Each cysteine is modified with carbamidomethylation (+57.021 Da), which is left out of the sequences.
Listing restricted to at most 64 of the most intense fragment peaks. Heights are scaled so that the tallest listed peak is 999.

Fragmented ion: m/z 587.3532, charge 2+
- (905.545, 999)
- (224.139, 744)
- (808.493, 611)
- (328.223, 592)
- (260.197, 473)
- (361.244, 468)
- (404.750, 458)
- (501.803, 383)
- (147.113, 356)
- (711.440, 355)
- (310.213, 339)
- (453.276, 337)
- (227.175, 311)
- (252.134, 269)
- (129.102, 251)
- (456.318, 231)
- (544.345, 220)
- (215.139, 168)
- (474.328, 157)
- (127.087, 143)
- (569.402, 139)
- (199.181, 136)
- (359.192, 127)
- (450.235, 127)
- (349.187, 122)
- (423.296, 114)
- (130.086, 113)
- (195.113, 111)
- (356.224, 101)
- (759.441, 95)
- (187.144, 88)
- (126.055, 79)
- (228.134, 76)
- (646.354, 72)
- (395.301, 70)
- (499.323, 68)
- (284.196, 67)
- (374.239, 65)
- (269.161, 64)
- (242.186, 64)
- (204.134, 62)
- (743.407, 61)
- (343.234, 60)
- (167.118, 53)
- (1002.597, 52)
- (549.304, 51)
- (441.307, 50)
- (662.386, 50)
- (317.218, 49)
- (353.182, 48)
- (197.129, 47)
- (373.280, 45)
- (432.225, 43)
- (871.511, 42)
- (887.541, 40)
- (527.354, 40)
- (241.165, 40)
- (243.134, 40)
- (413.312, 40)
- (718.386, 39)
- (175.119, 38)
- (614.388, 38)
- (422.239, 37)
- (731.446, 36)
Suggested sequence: (carb)-KPPPPSAPVIK
Reliability: very strong
Other possibilities: nothing close
PTMs: carbamylation on the N-terminus
Matched intensity: 57%
Bond coverage: 9 of 10
Protein: SH3 domain-containing kinase-binding protein 1 (SH3KBP1, Q96B97)
Protein positions: 339-349
Organism: Homo sapiens
Order not fixed by the main ion series: P8-V9
Ions assigned: y1-H2O at 129.10; y1-NH3 at 130.09; y1 at 147.11; PP-CO internal at 167.12; PP internal at 195.11; PV internal at 197.13; a2 at 241.17; y2-H2O at 242.19; b2-NH3 at 252.13; y2 at 260.20; b2 at 269.16; PVI internal at 310.21; b3-NH3 at 349.19; PPSA internal at 353.18; y7 2+ at 356.22; y8 2+ at 404.75; PPPSA internal at 450.24; y9 2+ at 453.28; y4 at 456.32; y10 2+ at 501.80; y5 at 527.35; PPSAPV internal at 549.30; y6 at 614.39; y7 at 711.44; b7 at 718.39; y8 at 808.49; y9-H2O at 887.54; y9 at 905.55; y10 at 1002.60

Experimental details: The origin of the sample is Homo sapiens. Recorded for this sample: clinical group: histologically normal; time: adult; material: CD4+ T cells; extract: basic reversed-phase peptide fractionation; method: basic reversed-phase fractionation, LTQ Orbitrap Elite; fraction: 14. Proteolytic enzyme: trypsin. Fragmentation method: HCD.